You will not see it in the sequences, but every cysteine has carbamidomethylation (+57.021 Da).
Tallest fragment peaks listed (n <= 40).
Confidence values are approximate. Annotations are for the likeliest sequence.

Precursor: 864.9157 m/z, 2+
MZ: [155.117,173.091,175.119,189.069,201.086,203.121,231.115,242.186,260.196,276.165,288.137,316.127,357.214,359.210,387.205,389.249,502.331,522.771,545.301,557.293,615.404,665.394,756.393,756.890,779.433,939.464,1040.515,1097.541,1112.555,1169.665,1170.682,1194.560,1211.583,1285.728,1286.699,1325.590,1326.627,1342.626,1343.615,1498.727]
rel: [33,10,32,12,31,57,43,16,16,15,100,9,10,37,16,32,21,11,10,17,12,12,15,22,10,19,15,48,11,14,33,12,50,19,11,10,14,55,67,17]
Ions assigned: y1 = 175.119, y2 = 276.165, y3 = 389.249, y4 = 502.331, y5 = 665.394, y6 = 779.433, y7 = 939.464, y8 = 1040.515, y9 = 1097.541, y10 = 1211.583, y11 = 1342.626, y13 = 1498.727, b2 = 231.115, b3 = 288.137, b4 = 387.205, y10-NH3 = 1194.560, y11-NH3 = 1325.590, a2 = 203.121, a4 = 359.210, MG internal = 189.069
Proposed sequence: VMGVMNGTCNYILTR
Confidence: 99%
Elemental formula: C72H121N21O22S3; Matched intensity: 62%; Source protein: Homoserine dehydrogenase (hom, Q5LSN3); Order not shown by the fragments: V1-M2

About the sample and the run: Species in the dataset: Alteromonas macleodii and Ruegeria pomeroyi DSS-3. Sample details: strain: DSS-3; material: cells; medium: acetate. Cleaved with trypsin. The peptides were measured on Orbitrap Fusion.